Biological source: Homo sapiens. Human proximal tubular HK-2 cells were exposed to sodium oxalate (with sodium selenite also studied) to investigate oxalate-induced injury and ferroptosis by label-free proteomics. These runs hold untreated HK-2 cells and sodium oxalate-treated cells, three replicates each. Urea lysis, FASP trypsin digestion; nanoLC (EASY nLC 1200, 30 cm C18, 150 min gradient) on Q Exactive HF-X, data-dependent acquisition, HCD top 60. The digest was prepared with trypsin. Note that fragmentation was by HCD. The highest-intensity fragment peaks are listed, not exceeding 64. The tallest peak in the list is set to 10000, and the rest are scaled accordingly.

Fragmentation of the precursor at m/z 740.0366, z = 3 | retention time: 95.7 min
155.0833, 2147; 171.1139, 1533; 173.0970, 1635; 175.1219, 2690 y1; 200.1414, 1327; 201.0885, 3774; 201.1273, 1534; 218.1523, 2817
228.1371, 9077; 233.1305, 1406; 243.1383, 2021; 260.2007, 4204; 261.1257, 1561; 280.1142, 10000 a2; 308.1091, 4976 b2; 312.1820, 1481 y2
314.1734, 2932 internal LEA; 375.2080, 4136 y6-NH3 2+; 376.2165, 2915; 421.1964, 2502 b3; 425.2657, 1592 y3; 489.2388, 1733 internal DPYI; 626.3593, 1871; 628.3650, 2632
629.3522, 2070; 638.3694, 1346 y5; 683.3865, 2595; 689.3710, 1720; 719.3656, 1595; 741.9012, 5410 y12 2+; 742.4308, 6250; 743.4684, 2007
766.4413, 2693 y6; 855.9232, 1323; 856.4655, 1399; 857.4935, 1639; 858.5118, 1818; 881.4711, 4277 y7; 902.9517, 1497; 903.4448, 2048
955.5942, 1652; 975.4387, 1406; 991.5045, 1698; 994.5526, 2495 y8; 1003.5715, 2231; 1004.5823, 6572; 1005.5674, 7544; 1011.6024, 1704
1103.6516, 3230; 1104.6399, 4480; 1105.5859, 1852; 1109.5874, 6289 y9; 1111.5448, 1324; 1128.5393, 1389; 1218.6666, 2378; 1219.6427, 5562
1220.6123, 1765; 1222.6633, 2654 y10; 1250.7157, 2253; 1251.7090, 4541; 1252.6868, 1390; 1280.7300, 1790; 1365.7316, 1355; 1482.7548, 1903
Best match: C(+57.02)FLEADPYIDIDQNVLHR
ID confidence: almost certain
Close rivals: -
Modified residues: carbamidomethylation on C1
Molecular formula: C98H148N26O31S
Explained intensity: 31%
Bond coverage: 12 of 17
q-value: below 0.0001
From protein: CD109 antigen (CD109, Q6YHK3)
Species: Homo sapiens
Measured neutral mass: 2217.088 Da
Order taken from the database: C1-F2, E4-D6, P7-Y8, N14-V15